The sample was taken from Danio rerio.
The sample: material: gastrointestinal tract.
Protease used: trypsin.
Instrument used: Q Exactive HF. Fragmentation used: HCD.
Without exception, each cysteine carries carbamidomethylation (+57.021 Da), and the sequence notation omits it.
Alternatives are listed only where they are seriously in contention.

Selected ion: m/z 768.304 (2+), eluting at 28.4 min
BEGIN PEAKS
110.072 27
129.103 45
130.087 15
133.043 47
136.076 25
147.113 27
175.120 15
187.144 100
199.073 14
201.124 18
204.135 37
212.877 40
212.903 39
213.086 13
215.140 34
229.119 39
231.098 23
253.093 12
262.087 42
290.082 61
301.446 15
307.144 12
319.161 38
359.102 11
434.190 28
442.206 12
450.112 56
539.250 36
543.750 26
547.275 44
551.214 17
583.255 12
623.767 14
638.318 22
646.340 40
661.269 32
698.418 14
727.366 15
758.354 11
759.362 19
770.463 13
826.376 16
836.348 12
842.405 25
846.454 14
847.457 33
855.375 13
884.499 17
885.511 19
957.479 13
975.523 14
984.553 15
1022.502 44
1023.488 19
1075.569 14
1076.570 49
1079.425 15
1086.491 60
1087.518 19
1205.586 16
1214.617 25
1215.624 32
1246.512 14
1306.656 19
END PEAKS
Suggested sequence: CECPM[Oxidation]GFVYNDK
Probability: 99%
Calculated mass: 1534.5891 Da
Bonds covered: 6 of 11
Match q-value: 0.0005
Source protein: Fibrillin-1 (fbn1, A0AC58HW06)
Organism: Danio rerio
Stretches of unproven order: C1-E2, P4-M5, G6-F7, Y9-D11
Peak labels: y1-18 (129.103); y1-17 (130.087); a1 (133.043); Imm-Y (136.076); y1 (147.113); a2 (262.087); b2 (290.082); b3 (450.112); y4 (539.250); y9(2+) (543.750); y10(2+) (623.767); y5 (638.318); y7 (842.405); y9-64 (1022.502); y9 (1086.491); y10 (1246.512)